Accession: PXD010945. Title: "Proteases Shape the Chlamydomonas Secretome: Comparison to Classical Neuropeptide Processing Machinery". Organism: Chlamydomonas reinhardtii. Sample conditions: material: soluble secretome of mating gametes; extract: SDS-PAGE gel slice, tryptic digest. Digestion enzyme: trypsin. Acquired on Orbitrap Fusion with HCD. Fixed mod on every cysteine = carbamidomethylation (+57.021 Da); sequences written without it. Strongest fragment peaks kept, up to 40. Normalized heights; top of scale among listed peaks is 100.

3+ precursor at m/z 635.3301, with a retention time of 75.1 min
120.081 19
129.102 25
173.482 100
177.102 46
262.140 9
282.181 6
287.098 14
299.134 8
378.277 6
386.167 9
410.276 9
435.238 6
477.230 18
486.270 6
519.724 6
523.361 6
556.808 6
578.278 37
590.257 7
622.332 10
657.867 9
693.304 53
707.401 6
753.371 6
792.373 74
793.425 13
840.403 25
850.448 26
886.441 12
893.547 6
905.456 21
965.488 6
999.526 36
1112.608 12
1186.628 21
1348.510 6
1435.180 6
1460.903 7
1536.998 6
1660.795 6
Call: GFNGDVKPAILVDTGSADK, probability 0.99
Modified residues: none
Elemental formula: C83H134N22O29
Calculated mass: 1902.9687 Da
Error: -0.1 ppm
Intensity explained: 69%
Neutral mass: 1902.968 Da
Order not shown by the fragments: G1-F2, G4-D5, P8-A9, G15-A17, D18-K19
Matched peaks:
120.081 19 imm. F
129.102 25 y1-H2O
173.482 100 ?
177.102 46 a2
262.140 9 y2
282.181 6 int PAI
287.098 14 int NGD
299.134 8 ?
378.277 6 ?
386.167 9 int NGDV
410.276 9 int KPAI
435.238 6 ?
477.230 18 y5
486.270 6 ?
519.724 6 ?
523.361 6 ?
556.808 6 b11²⁺
578.278 37 y6
590.257 7 b6
622.332 10 ?
657.867 9 y13²⁺
693.304 53 y7
707.401 6 y14²⁺
753.371 6 ?
792.373 74 y8
793.425 13 y16²⁺
840.403 25 ?
850.448 26 y17²⁺
886.441 12 b9
893.547 6 ?
905.456 21 y9
965.488 6 ?
999.526 36 b10
1112.608 12 b11
1186.628 21 y12
1348.510 6 ?
1435.180 6 ?
1460.903 7 ?
1536.998 6 ?
1660.795 6 ?